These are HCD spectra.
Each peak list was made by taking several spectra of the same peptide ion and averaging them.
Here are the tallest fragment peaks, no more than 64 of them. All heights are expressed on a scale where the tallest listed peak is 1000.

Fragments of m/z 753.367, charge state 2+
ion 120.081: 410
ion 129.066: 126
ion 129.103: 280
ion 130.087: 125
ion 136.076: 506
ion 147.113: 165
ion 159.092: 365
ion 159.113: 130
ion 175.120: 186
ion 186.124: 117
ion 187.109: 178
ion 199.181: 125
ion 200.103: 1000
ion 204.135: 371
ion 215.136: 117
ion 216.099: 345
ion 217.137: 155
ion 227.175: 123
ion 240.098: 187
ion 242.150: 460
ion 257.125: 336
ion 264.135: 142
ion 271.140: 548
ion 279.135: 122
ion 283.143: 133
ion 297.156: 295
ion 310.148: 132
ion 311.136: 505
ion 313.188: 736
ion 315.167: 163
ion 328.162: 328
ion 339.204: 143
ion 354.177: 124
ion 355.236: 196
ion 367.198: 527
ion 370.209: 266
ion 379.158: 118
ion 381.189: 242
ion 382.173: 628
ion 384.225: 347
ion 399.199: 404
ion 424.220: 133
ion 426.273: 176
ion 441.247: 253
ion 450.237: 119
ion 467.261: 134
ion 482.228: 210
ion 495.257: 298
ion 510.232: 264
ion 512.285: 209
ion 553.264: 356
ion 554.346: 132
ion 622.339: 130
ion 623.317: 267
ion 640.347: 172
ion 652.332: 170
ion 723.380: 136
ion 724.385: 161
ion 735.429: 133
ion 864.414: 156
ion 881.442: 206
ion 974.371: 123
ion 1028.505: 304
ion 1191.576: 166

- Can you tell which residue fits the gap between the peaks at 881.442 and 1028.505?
  With a residue mass of 147.068, phenylalanine (F) matches the gap of 147.063.

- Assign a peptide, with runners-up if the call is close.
  VSQYFQTVADYGK
P(correct): 0.99

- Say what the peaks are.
  - y1, 147.11
- y2, 204.14
- y3, 367.20
- y4, 482.23
- y5, 553.26
- y6, 652.33
- y8, 881.44
- y9, 1028.51
- y10, 1191.58
- b2, 187.11
- b3, 315.17
- y1-H2O, 129.10
- y1-NH3, 130.09
- y2-H2O, 186.12
- y8-NH3, 864.41
- b3-H2O, 297.16
- a2, 159.11
- int SQY, 379.16
- F immonium, 120.08
- Y immonium, 136.08

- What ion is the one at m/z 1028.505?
  Ion: y9. m/z: 1028.505. Corresponds to the last 9 residues (FQTVADYGK), charge 1+.

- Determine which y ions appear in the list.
  y1, y2, y3, y4, y5, y6, y8, y9 and y10.

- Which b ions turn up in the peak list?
  b2 and b3.